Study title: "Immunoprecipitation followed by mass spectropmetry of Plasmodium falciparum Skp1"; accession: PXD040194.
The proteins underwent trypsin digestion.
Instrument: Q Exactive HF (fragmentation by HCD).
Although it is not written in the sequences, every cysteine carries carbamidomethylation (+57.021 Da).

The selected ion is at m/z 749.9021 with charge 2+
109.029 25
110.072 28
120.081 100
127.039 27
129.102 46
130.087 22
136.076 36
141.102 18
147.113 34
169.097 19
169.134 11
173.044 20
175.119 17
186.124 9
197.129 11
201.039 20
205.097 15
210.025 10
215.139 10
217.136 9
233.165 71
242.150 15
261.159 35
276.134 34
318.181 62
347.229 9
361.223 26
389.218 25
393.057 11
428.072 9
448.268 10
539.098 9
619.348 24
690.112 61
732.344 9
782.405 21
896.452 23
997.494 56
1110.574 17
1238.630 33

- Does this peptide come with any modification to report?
  No, none.

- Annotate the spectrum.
  147.11 [y1+], 347.23 [y3+], 619.35 [y6+], 782.41 [y7+], 896.45 [y8+], 997.49 [y9+], 1110.57 [y10+], 1238.63 [y12+], 261.16 [b2+], 318.18 [b3+], 389.22 [b4+], 129.10 [y1-H2O+], 130.09 [y1-NH3+], 233.17 [a2+], 361.22 [a4+], 197.13 [internal IT-H2O], 205.10 [internal FG], 215.14 [internal IT], 242.15 [internal GAI], 276.13 [internal FGA], 120.08 [F immonium], 136.08 [Y immonium]

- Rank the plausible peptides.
  IFGAITNYGNTSIK
Confidence in the match: very high

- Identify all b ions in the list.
  b2, b3 and b4.

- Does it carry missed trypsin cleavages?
  No.

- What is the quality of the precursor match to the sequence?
  The deviation from the calculated m/z of 749.8986 is +4.6 ppm.

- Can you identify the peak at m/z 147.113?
  The peak at m/z 147.113 comes from y1+, that is, the last residue (K), charge 1+.